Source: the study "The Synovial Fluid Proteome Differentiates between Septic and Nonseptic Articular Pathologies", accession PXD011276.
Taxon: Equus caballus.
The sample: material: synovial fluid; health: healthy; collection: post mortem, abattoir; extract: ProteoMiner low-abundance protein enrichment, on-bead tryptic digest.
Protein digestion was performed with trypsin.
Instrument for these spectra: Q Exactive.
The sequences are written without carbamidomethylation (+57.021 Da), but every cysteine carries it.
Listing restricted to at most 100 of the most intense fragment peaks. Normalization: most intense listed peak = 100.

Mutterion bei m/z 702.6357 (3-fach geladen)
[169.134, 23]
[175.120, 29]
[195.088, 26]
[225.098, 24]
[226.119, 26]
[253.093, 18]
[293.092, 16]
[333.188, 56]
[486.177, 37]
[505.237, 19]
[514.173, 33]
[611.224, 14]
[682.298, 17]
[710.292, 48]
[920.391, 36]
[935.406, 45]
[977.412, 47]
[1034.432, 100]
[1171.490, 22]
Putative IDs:
1. TCDHPVPQHGGPSCAGDASR (prob. 0.99)
Modified residues: only the fixed ones
Precursor error: +2.3 ppm
Matched intensity: 94%
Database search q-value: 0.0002
Taxon: Equus caballus
Peaks accounted for:
175.120: y1
333.188: y3
505.237: y5
920.391: y9
977.412: y10
1034.432: y11
1171.490: y12
514.173: b4
611.224: b5
710.292: b6
935.406: b8
486.177: a4
682.298: a6
195.088: internal HG
225.098: internal DH-CO
226.119: internal PQ
253.093: internal DH